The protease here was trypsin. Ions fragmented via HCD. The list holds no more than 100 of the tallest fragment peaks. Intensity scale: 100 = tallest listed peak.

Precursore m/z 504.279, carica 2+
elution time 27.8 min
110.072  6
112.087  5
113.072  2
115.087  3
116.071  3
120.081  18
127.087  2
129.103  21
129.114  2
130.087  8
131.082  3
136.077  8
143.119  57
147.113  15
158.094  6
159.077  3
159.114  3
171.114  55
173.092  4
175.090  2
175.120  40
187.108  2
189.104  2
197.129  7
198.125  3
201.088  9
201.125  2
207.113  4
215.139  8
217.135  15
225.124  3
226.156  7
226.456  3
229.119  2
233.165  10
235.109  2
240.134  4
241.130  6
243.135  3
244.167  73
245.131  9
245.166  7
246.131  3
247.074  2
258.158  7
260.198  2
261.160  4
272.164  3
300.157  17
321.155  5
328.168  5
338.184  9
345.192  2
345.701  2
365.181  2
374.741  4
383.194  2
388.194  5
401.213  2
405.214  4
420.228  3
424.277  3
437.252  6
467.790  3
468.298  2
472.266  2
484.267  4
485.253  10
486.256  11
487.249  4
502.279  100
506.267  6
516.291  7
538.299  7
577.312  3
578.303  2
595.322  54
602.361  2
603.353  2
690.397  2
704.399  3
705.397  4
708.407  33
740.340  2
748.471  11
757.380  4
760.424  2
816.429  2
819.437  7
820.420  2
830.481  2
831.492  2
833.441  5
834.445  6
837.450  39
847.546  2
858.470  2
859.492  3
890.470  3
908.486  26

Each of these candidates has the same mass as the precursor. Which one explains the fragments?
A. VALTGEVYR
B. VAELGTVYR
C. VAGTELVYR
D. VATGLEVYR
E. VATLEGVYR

Best fit: B
Compare the matched b and y ions: 7 for A, 11 for B, 7 for C, 8 for D and 8 for E.

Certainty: 99%
Annotation:
112.087 → R-NH3 immonium
129.114 → R immonium
131.082 → internal GT-CO
136.077 → Y immonium
143.119 → a2
158.094 → y1-NH3
159.077 → internal GT
171.114 → b2
173.092 → internal AE-CO
175.120 → y1
201.088 → internal AE
201.125 → internal TV
215.139 → internal EL-CO
225.124 → internal EL-H2O
243.135 → internal EL
272.164 → a3
300.157 → b3
321.155 → y2-NH3
338.184 → y2
345.701 → y6-H2O²⁺
420.228 → y3-NH3
437.252 → y3
538.299 → y4
577.312 → y5-H2O
595.322 → y5
690.397 → y6-H2O
708.407 → y6
819.437 → y7-H2O
820.420 → y7-NH3
833.441 → b8
837.450 → y7
890.470 → y8-H2O
908.486 → y8